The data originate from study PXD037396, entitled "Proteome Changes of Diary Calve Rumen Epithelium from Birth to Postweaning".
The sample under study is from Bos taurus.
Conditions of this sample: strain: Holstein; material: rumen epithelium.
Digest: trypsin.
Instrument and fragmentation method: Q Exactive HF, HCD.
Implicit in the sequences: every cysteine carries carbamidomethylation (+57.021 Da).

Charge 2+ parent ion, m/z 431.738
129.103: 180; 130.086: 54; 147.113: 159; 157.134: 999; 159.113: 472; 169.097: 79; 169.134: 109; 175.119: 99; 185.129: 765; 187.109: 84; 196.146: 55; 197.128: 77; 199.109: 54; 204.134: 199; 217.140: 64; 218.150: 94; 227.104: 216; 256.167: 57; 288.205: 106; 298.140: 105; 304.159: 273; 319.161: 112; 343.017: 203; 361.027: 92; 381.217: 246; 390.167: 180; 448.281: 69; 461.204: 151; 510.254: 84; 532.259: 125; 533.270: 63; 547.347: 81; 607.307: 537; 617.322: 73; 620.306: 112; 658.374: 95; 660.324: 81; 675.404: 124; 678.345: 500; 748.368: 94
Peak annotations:
  129.103 y1-H2O
  130.086 y1-NH3
  147.113 y1
  157.134 a2
  169.097 AP internal
  185.129 b2
  199.109 PE-CO internal
  218.150 y2
  227.104 PE internal
  256.167 b3
  298.140 APE internal
  304.159 y5(2+)
  381.217 y3
  390.167 PEY internal
  461.204 APEY internal
  510.254 y4
  607.307 y5
  660.324 y6-H2O
  678.345 y6
Best hit: ALAPEYAK
Conf.: very strong, 99%
Modifications: none | Formula: C40H63N9O12 | Theoretical neutral mass: 861.4596 Da | Explained intensity: 66% | Backbone bonds with an ion: 6 of 7 | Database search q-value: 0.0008 | Source protein: Protein disulfide-isomerase (P4HB, P05307) | Residues the ladder does not order: A1-L2